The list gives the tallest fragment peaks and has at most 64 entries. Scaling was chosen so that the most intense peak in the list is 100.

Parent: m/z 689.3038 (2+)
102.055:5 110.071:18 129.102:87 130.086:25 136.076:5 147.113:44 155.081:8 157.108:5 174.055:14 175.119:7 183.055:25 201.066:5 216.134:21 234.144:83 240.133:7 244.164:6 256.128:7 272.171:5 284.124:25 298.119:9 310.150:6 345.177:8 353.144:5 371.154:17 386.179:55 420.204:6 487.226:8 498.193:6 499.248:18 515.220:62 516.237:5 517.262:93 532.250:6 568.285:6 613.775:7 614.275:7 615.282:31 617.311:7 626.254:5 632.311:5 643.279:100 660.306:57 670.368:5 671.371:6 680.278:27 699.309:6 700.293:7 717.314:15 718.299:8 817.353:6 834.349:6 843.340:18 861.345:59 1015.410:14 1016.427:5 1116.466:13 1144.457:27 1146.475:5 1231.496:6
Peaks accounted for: 147.113 (y1 +K), 234.144 (y2 +S), 420.204 (y4 +GE), 517.262 (y5 +P), 386.179 (b3 +RND), 515.220 (b4 +E), 643.279 (b5 +Q), 861.345 (b6 +W(diox)), 1015.410 (b8 +PG), 1144.457 (b9 +E), 1231.496 (b10 +S), 129.102 (y1-H2O), 130.086 (y1-NH3), 216.134 (y2-H2O), 345.177 (y3-H2O), 499.248 (y5-H2O), 717.314 (y6-H2O), 718.299 (y6-NH3), 498.193 (b4-NH3), 626.254 (b5-NH3), 843.340 (b6-H2O), 487.226 (a4), 615.282 (a5), 1116.466 (a9), 155.081 (int. PG), 284.124 (int. PGE), 371.154 (int. PGES), 102.055 (imm. E)
Rank 1: RNDEQW(diox)PGESK, probable, 90%
Modified residues: dioxidation on W6
Formula: C56H84N18O23
Intensity explained: 74%
Backbone bonds with an ion: 8 of 10
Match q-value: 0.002
Source protein: Eukaryotic initiation factor 4A (A0A7M7TC19)
Protein positions: 7-17
Neutral mass: 1376.593 Da

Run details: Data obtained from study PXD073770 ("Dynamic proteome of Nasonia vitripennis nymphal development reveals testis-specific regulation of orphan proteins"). Species sampled: Nasonia vitripennis. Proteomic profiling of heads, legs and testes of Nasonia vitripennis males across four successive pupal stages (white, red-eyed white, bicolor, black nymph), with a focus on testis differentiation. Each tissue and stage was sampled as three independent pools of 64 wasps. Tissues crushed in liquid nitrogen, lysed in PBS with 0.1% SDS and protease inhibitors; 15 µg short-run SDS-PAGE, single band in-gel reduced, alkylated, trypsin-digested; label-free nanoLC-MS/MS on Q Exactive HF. The sample was digested using trypsin. The spectra were recorded on Q Exactive HF.